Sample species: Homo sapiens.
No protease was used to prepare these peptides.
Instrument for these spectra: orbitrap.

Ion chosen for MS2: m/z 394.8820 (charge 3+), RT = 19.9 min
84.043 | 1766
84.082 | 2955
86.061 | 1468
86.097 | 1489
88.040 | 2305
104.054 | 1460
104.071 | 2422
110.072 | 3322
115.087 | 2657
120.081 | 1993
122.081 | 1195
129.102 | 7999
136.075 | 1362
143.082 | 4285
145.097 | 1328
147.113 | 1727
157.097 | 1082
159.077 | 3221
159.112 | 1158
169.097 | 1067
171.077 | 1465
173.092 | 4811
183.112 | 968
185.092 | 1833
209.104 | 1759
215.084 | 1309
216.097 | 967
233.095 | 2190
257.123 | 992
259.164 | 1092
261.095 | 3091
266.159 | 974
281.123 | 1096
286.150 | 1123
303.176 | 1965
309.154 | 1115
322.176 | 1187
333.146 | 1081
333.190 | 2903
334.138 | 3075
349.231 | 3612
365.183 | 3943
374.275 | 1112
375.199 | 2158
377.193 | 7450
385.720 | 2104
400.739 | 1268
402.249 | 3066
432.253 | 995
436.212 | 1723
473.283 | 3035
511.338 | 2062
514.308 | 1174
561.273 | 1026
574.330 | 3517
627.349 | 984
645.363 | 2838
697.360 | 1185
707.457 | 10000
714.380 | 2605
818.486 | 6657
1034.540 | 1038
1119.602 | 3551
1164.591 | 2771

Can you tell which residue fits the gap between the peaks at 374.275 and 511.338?
The peaks are 137.063 apart, matching histidine (H) with residue mass 137.059.

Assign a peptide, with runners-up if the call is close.
NTMEPVHKVK
Confidence in the match: 0.99

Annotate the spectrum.
imm. E-H2O 84.043, imm. K-NH3 84.082, imm. M 104.054, imm. H 110.072, y1-H2O 129.102, y1 147.113, b2 216.097, y3 374.275, y4 511.338, y6 707.457, y7-H2O 818.486